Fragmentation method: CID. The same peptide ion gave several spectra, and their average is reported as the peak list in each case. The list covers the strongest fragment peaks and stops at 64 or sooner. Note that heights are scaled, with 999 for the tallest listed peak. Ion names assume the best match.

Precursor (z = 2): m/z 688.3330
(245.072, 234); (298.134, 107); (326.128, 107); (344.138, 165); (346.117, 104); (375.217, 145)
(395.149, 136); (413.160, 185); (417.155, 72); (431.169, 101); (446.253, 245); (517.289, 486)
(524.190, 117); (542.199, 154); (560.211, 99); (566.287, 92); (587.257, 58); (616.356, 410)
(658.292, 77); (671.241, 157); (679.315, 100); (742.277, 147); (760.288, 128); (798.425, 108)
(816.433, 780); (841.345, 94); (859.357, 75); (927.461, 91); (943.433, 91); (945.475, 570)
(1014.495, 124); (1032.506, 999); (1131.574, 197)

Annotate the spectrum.
245.072 b2+, 326.128 b3-H2O+, 344.138 b3+, 346.117 internal SEE, 375.217 y3+, 413.160 b4-H2O+, 417.155 internal SEEA, 431.169 b4+, 446.253 y4+, 517.289 y5+, 542.199 b5-H2O+, 560.211 b5+, 566.287 y11++, 616.356 y6+, 671.241 b6-H2O+, 679.315 precursor-H2O++, 742.277 b7-H2O+, 760.288 b7+, 798.425 y8-H2O+, 816.433 y8+, 841.345 b8-H2O+, 859.357 b8+, 927.461 y9-H2O+, 945.475 y9+, 1014.495 y10-H2O+, 1032.506 y10+, 1131.574 y11+

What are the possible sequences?
1) EDVSEEAVAALDK (0.99)